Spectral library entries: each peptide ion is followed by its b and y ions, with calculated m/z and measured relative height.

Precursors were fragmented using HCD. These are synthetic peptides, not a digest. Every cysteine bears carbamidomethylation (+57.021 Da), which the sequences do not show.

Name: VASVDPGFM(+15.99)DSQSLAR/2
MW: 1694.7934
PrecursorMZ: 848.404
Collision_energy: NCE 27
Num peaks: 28
171.113 8 b2
175.119 2 y1
246.156 3 y2
258.145 10 b3
357.213 2 b4
359.240 1 y3
446.272 3 y4
472.240 13 b5
535.750 1 y9(2+)
574.331 1 y5
612.788 100 y11(2+)
626.314 1 b7
661.363 6 y6
670.301 20 y12(2+)
719.835 1 y13(2+)
763.351 3 y14(2+)
773.383 2 b8
776.390 5 y7
798.870 1 y15(2+)
920.418 1 b9
923.425 9 y8
1070.494 4 y9
1127.515 8 y10
1224.568 60 y11
1250.536 1 b12
1339.595 17 y12
1438.663 1 y13
1525.695 2 y14

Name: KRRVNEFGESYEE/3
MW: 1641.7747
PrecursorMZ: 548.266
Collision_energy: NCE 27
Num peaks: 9
148.060 38 y1
277.103 6 y2
392.233 1 b6(2+)
440.166 1 y3
494.278 2 b8(2+)
558.799 13 b9(2+)
602.315 24 b10(2+)
683.847 77 b11(2+)
748.368 100 b12(2+)

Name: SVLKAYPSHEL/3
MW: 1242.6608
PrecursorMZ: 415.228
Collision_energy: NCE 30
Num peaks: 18
132.102 26 y1
187.108 42 b2
261.145 2 y2
291.648 20 y5(2+)
300.192 4 b3
398.203 30 y3
428.287 2 b4
472.745 38 y8(2+)
485.235 19 y4
499.324 22 b5
529.287 20 y9(2+)
582.288 100 y5
662.387 6 b6
745.352 20 y6
816.389 37 y7
846.472 2 b8
944.484 5 y8
983.531 5 b9

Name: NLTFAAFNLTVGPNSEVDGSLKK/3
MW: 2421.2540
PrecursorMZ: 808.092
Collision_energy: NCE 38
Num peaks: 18
147.113 31 y1
228.134 85 b2
275.208 14 y2
329.182 32 b3
532.345 65 y5
587.309 21 y11(2+)
615.820 12 y12(2+)
618.325 11 b6
647.372 32 y6
746.441 28 y7
765.393 10 b7
875.483 21 y8
962.515 11 y9
1076.558 11 y10
1173.611 26 y11
1230.632 100 y12
1329.701 28 y13
1430.749 24 y14

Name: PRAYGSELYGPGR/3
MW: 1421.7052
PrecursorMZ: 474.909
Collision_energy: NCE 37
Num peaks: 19
165.100 9 y3(2+)
175.119 15 y1
193.611 1 y4(2+)
232.140 6 y2
254.161 7 b2
275.143 1 y5(2+)
316.661 3 b6(2+)
325.198 2 b3
329.193 25 y3
381.182 3 b7(2+)
386.215 100 y4
488.262 4 b4
545.283 14 b5
549.278 86 y5
632.315 16 b6
662.362 14 y6
761.358 94 b7
791.405 1 y7
874.442 16 b8

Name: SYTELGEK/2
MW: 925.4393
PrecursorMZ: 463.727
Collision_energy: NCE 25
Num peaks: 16
147.113 3 y1
251.103 27 b2
276.155 1 y2
288.155 1 y5(2+)
333.177 9 y3
338.679 3 y6(2+)
352.150 3 b3
420.211 5 y7(2+)
446.261 13 y4
481.193 1 b4
575.304 12 y5
594.277 1 b5
651.298 1 b6
676.351 100 y6
780.341 1 b7
839.415 3 y7

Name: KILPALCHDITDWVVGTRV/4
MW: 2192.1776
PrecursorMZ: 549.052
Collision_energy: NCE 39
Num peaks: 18
118.086 6 y1
242.186 6 b2
266.166 4 y5(2+)
274.187 2 y2
355.270 18 b3
375.235 6 y3
432.257 99 y4
523.360 2 b5
524.784 13 b9(2+)
531.325 100 y5
581.326 6 b10(2+)
630.393 11 y6
631.850 2 b11(2+)
636.444 2 b6
689.363 21 b12(2+)
782.403 2 b13(2+)
1048.561 2 b9
1377.719 2 b12